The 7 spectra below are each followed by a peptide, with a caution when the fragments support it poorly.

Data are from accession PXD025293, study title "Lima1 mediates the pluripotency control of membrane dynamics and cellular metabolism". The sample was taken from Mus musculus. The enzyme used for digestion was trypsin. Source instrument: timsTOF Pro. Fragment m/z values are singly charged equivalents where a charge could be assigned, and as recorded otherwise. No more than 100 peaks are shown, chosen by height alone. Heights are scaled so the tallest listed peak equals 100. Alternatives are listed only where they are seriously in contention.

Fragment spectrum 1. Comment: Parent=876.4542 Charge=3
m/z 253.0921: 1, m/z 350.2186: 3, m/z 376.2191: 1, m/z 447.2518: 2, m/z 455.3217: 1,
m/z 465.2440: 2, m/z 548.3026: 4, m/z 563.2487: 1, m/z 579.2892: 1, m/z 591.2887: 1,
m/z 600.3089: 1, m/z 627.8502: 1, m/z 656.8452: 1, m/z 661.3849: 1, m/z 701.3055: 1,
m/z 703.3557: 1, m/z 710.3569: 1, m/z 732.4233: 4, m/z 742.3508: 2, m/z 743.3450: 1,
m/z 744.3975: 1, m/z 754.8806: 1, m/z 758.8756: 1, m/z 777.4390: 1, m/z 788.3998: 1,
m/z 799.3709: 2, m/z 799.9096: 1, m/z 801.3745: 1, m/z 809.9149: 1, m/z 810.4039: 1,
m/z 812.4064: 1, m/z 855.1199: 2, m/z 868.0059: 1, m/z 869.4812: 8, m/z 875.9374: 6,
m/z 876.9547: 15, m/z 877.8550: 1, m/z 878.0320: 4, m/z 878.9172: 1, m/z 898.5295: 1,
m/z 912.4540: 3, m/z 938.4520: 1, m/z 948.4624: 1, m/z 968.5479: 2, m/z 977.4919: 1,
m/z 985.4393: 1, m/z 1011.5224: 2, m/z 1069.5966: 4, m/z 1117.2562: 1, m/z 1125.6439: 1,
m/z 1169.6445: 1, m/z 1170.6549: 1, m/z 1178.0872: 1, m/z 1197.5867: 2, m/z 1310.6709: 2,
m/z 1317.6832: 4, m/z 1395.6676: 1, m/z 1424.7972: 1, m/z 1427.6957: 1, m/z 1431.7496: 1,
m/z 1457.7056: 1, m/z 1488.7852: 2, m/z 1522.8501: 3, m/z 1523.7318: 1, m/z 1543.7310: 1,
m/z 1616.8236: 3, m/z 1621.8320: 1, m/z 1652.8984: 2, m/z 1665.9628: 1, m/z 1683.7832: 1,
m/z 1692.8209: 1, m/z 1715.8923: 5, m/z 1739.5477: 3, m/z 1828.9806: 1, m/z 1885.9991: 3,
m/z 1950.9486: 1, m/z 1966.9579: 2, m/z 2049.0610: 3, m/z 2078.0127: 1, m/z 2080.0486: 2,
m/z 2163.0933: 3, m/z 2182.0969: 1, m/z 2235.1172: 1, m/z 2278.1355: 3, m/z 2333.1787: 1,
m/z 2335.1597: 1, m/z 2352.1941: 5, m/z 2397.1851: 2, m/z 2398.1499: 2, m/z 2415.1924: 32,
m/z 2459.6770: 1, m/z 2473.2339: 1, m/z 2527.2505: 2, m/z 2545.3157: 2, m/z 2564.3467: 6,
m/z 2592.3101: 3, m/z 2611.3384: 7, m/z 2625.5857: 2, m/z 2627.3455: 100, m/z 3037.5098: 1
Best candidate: no peptide assigned

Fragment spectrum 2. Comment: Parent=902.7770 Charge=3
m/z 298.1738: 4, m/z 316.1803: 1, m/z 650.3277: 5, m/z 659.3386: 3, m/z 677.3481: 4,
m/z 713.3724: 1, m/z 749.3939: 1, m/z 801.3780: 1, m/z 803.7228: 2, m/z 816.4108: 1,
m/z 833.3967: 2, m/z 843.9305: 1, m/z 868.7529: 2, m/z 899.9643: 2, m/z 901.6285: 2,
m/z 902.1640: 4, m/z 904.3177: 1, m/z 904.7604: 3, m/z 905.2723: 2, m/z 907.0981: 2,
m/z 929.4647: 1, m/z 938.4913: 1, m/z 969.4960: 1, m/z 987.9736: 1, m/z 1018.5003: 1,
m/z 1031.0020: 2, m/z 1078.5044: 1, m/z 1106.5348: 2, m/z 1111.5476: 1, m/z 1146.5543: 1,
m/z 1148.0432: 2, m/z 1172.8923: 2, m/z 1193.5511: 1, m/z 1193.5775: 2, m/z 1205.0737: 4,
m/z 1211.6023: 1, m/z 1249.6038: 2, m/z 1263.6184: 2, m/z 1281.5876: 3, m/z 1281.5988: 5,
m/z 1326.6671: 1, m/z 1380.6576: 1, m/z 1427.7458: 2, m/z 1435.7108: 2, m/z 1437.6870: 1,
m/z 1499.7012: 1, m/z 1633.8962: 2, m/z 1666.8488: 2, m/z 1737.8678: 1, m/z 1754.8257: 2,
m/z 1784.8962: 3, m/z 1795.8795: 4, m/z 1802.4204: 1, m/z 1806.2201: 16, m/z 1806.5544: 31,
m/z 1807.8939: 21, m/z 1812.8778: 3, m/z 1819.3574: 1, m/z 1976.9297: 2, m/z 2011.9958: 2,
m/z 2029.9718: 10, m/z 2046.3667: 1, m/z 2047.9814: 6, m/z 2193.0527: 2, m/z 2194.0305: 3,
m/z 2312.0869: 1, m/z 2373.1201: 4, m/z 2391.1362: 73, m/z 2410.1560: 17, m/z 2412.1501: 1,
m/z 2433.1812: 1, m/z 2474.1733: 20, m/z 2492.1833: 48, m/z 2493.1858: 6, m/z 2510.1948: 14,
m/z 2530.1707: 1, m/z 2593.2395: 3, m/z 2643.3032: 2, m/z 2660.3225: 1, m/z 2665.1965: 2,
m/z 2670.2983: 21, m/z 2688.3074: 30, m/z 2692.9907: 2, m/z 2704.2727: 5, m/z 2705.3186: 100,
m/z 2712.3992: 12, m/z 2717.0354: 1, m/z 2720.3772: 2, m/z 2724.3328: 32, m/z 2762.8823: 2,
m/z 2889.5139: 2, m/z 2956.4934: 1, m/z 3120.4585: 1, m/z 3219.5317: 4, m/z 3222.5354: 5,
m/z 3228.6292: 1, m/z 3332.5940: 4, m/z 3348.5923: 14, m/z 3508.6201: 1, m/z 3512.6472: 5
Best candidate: no confident match

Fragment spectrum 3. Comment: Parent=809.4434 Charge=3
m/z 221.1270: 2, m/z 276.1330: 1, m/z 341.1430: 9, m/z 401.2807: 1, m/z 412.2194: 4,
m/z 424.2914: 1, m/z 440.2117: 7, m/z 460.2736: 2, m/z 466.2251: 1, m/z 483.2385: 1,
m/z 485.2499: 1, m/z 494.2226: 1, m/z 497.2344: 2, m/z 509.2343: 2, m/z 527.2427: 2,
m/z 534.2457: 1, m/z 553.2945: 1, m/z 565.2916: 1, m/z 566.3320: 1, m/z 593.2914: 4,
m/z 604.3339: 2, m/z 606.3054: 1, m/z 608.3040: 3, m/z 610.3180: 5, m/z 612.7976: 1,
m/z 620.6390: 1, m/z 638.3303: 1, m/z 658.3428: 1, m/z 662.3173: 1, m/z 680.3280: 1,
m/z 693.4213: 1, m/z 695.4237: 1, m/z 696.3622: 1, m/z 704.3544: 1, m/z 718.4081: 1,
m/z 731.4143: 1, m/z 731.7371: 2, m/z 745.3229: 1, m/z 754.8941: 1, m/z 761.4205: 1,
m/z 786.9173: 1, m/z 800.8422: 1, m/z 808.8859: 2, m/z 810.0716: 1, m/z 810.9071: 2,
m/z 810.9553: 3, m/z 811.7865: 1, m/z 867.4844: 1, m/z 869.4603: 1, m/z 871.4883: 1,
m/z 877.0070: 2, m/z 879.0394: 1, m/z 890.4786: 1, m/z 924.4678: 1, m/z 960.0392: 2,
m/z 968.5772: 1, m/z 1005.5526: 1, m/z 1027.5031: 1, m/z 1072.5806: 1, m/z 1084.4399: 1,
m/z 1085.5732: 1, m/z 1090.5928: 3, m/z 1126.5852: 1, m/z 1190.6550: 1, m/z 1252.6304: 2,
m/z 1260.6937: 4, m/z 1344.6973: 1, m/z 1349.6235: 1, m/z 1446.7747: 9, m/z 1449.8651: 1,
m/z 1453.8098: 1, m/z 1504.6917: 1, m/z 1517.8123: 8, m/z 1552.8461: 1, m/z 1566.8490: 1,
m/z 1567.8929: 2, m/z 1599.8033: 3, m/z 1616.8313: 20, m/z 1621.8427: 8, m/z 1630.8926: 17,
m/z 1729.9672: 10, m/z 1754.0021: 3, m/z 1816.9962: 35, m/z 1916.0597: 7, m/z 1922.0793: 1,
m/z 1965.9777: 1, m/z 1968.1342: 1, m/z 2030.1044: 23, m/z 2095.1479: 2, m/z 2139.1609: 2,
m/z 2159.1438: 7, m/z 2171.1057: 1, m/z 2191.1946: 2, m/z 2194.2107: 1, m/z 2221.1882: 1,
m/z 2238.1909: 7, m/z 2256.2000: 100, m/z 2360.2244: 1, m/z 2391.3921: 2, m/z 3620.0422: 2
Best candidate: GLPENVSVIAWGLSLERPTM[+15.9949]IK
Reliability: 0.95
Chemical formula: C109H180N28O32S
Termini: one end was not made by the enzyme
Assigned peaks: 890.4786 [y7] | 1090.5928 [y9] | 1260.6937 [y11] | 1446.7747 [y12] | 1517.8123 [y13] | 1630.8926 [y14] | 1729.9672 [y15] | 1816.9962 [y16] | 1916.0597 [y17] | 2030.1044 [y18] | 2159.1438 [y19] | 2256.2000 [y20] | 610.3180 [b6] | 1072.5806 [y9-H2O] | 1453.8098 [y13-CH4SO] | 2095.1479 [y19-CH4SO] | 2238.1909 [y20-H2O] | 494.2226 [b5-NH3] | 593.2914 [b6-NH3] | 680.3280 [b7-NH3] | 341.1430 [internal PEN] | 440.2117 [internal PENV] | 527.2427 [internal PENVS]

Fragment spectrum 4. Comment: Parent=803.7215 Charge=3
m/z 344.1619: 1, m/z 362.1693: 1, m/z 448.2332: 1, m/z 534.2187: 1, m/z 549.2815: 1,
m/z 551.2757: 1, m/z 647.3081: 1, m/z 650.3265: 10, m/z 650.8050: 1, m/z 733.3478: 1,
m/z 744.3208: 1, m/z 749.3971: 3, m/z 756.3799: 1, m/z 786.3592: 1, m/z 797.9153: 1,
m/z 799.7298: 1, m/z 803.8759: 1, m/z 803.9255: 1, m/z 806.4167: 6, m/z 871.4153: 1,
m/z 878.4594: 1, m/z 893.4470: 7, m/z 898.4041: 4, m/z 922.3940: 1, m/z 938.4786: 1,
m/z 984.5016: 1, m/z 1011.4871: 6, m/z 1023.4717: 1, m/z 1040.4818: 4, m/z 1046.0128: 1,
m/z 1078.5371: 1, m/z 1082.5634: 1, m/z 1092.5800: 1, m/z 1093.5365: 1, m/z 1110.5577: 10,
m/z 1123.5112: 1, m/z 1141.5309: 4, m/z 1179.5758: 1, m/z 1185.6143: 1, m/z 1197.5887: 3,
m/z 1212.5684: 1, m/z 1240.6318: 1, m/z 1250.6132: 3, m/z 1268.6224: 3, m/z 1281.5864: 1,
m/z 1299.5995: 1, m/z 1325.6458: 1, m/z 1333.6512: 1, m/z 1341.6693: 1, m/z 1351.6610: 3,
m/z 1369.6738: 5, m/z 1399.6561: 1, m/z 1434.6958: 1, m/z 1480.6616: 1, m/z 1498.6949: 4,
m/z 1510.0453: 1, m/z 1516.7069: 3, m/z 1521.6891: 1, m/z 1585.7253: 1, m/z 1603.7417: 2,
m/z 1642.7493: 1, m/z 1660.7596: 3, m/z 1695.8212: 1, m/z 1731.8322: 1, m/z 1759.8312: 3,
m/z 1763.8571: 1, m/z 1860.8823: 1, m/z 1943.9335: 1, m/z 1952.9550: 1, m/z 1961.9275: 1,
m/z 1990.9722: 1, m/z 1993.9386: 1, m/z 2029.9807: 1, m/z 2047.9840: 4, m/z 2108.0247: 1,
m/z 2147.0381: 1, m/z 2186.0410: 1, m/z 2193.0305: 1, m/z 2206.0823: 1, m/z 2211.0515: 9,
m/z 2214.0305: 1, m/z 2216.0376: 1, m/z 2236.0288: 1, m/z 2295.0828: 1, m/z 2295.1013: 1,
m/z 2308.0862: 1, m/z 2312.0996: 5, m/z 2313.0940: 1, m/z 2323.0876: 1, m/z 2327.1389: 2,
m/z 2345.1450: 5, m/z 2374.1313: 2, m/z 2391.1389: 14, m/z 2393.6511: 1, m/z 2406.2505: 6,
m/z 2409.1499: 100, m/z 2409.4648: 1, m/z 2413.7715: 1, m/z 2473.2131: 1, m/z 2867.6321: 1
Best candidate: PTYGDLNHLVSATM[+15.9949]SGVTTC[+57.0215]LR
Reliability: 0.99
Chemical formula: C101H165N29O35S2
Termini: one end was not made by the enzyme
Assigned peaks: 448.2332 [y3] | 549.2815 [y4] | 650.3265 [y5] | 749.3971 [y6] | 806.4167 [y7] | 893.4470 [y8] | 1040.4818 [y9] | 1141.5309 [y10] | 1212.5684 [y11] | 1299.5995 [y12] | 756.3799 [y14²⁺] | 938.4786 [y17²⁺] | 1990.9722 [y18] | 2047.9840 [y19] | 2211.0515 [y20] | 2312.0996 [y21] | 362.1693 [b3] | 534.2187 [b5] | 647.3081 [b6] | 898.4041 [b8] | 1011.4871 [b9] | 1110.5577 [b10] | 1197.5887 [b11] | 1268.6224 [b12] | 1369.6738 [b13] | 1516.7069 [b14] | 1603.7417 [b15] | 1660.7596 [b16] | 1759.8312 [b17] | 1860.8823 [b18] | 1961.9275 [b19] | 1281.5864 [y12-H2O] | 2029.9807 [y19-H2O] | 2147.0381 [y20-CH4SO] | 2193.0305 [y20-H2O] | 2295.0828 [y21-NH3] | 344.1619 [b3-H2O] | 744.3208 [b7-NH3] | 1093.5365 [b10-NH3] | 1179.5758 [b11-H2O] | 1250.6132 [b12-H2O] | 1351.6610 [b13-H2O] | 1498.6949 [b14-H2O] | 1585.7253 [b15-H2O] | 1642.7493 [b16-H2O] | 1695.8212 [b17-CH4SO] | 871.4153 [b17-H2O²⁺] | 1082.5634 [a10] | 1240.6318 [a12] | 1341.6693 [a13] | 1731.8322 [a17] | 2409.1499 [precursor] | 2313.0940 [y21 iso1]

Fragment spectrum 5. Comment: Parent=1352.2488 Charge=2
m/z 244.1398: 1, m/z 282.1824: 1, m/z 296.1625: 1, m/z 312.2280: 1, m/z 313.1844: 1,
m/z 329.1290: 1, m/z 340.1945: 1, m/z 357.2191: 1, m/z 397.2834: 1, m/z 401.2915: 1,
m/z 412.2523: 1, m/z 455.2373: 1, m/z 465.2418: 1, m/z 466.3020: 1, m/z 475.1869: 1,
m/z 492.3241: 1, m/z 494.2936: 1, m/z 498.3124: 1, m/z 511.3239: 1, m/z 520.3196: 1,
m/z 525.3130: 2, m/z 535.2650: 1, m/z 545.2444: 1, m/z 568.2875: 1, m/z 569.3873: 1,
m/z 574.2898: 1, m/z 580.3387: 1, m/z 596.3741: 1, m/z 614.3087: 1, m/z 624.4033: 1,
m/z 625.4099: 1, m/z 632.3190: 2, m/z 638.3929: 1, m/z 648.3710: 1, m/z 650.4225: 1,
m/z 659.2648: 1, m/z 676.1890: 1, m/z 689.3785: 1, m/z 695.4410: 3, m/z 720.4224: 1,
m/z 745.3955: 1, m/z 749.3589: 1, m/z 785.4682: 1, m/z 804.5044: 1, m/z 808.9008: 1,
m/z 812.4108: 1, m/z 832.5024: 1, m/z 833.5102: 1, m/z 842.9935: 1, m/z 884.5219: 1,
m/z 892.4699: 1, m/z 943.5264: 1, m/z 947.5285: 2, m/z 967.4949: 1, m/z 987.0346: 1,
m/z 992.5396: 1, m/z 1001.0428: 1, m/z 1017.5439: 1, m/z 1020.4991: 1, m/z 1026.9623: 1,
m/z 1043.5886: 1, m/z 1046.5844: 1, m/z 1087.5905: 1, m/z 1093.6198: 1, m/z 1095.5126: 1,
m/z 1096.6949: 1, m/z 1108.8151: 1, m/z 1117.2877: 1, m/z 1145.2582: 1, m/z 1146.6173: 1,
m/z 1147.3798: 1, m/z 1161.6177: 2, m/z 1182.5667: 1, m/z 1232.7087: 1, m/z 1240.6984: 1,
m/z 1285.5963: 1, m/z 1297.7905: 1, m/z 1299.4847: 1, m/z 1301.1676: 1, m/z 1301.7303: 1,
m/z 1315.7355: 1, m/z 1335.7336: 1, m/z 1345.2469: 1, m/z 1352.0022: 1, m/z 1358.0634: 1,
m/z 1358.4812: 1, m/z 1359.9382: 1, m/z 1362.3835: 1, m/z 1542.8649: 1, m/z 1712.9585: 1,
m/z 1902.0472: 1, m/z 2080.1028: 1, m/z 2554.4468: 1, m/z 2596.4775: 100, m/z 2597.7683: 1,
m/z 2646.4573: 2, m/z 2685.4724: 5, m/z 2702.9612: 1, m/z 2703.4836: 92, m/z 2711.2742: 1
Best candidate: AQLVVIAHDVDPIELVVFLP[+15.9949]ALC[+57.0215]R
Reliability: 0.35
Assigned peaks: 632.3190 [y5] | 745.3955 [y6] | 892.4699 [y7] | 1542.8649 [y13] | 2080.1028 [y18] | 1146.6173 [y20²⁺] | 313.1844 [b3] | 412.2523 [b4] | 511.3239 [b5] | 624.4033 [b6] | 695.4410 [b7] | 832.5024 [b8] | 947.5285 [b9] | 1046.5844 [b10] | 1161.6177 [b11] | 1712.9585 [b16] | 296.1625 [b3-NH3] | 494.2936 [b5-NH3] | 804.5044 [a8] | 2703.4836 [precursor]

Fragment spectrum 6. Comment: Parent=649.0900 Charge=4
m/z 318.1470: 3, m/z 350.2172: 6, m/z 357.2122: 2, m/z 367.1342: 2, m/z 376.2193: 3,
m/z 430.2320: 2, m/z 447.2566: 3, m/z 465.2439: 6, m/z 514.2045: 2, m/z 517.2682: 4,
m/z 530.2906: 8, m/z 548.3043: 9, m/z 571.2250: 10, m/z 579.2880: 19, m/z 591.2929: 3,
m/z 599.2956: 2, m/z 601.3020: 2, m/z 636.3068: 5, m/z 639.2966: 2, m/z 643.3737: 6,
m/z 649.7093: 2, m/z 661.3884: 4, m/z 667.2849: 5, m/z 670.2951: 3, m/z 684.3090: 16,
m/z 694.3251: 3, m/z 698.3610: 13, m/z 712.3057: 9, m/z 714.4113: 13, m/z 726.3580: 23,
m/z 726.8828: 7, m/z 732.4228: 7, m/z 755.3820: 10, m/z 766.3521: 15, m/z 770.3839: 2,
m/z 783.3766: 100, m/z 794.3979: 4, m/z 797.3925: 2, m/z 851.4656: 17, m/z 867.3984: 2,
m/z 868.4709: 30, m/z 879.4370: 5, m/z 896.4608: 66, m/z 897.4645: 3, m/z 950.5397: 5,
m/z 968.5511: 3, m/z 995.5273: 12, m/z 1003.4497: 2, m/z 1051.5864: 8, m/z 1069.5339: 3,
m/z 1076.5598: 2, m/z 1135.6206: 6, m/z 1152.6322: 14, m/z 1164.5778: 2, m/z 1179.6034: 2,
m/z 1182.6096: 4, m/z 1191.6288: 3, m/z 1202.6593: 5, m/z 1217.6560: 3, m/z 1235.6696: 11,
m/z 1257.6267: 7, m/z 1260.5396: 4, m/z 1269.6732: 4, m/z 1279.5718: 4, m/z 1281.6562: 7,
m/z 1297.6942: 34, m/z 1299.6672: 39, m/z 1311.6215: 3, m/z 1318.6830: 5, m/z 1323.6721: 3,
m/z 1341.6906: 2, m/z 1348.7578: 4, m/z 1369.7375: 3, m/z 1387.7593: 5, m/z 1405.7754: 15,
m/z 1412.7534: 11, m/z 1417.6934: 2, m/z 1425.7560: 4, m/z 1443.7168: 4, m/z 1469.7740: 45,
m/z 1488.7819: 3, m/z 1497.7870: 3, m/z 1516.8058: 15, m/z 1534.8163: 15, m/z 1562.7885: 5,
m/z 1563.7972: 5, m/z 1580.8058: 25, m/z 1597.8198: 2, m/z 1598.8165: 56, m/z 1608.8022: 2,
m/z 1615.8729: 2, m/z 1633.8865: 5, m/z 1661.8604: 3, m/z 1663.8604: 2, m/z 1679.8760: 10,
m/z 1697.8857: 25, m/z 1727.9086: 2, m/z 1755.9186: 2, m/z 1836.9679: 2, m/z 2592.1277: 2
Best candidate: no reliable match

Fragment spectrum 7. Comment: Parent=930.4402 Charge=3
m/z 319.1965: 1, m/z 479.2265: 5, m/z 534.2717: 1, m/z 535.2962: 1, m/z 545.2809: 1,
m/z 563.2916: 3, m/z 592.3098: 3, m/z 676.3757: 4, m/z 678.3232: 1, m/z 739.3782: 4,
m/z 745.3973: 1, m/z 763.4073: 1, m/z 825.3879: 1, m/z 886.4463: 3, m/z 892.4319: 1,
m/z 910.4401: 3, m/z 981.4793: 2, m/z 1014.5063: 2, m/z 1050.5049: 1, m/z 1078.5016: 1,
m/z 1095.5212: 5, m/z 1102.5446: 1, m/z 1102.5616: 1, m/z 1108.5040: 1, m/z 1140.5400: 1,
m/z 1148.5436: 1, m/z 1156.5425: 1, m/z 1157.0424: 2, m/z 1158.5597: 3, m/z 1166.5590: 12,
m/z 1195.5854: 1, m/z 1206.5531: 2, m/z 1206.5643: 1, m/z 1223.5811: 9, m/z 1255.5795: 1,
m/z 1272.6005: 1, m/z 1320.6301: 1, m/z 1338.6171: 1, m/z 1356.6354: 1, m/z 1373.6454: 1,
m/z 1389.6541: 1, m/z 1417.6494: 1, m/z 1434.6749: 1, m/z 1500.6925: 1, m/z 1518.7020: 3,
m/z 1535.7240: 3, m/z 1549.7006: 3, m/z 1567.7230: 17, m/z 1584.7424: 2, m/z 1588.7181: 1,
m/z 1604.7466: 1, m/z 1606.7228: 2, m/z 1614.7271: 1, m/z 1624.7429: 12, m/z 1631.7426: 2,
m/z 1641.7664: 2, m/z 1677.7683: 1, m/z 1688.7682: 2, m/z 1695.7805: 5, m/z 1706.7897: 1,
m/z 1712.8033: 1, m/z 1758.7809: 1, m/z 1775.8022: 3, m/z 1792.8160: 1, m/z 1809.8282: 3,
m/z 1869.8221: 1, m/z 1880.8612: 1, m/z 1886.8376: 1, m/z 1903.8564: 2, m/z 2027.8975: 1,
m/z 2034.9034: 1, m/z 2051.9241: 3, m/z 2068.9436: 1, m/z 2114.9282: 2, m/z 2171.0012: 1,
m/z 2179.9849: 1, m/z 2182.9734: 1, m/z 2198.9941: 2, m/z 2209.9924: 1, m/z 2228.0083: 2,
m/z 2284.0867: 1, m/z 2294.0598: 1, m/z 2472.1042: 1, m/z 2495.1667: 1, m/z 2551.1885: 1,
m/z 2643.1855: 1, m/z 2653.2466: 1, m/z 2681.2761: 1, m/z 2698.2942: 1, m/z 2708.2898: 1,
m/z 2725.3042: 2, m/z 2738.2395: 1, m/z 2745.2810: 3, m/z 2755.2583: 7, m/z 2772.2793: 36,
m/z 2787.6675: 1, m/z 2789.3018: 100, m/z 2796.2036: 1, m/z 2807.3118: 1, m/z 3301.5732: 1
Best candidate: HTGPGILSM[+15.9949]ANAGPNT[-18.0106]NGSQFFIC[+57.0215]TAK
Reliability: 0.65
Other candidates: HTGPGILSM[+15.9949]ANAGPNTNGS[-18.0106]QFFIC[+57.0215]TAK, 0.10
The site of the modification is ambiguous.
Assigned peaks, assuming the first: 319.1965 [y3] | 479.2265 [y4] | 592.3098 [y5] | 739.3782 [y6] | 886.4463 [y7] | 1014.5063 [y8] | 1158.5597 [y10] | 1272.6005 [y11] | 678.3232 [y12²⁺] | 2551.1885 [y25] | 563.2916 [b6] | 676.3757 [b7] | 763.4073 [b8] | 910.4401 [b9] | 981.4793 [b10] | 1095.5212 [b11] | 1166.5590 [b12] | 1223.5811 [b13] | 1320.6301 [b14] | 1434.6749 [b15] | 1631.7426 [b17] | 1688.7682 [b18] | 1775.8022 [b19] | 1903.8564 [b20] | 2643.1855 [b26] | 1140.5400 [y10-H2O] | 1255.5795 [y11-NH3] | 1338.6171 [y12-NH3] | 1549.7006 [y14-NH3] | 1606.7228 [y15-NH3] | 1677.7683 [y16-NH3] | 2209.9924 [y21-NH3] | 545.2809 [b6-H2O] | 745.3973 [b8-H2O] | 892.4319 [b9-H2O] | 1078.5016 [b11-NH3] | 1102.5616 [b12-CH4SO] | 1148.5436 [b12-H2O] | 1206.5531 [b13-NH3] | 1417.6494 [b15-NH3] | 1500.6925 [b16-NH3] | 1614.7271 [b17-NH3] | 1758.7809 [b19-NH3] | 1886.8376 [b20-NH3] | 2179.9849 [b22-H2O] | 2294.0598 [b23-NH3] | 535.2962 [a6] | 1195.5854 [a13] | 2789.3018 [precursor]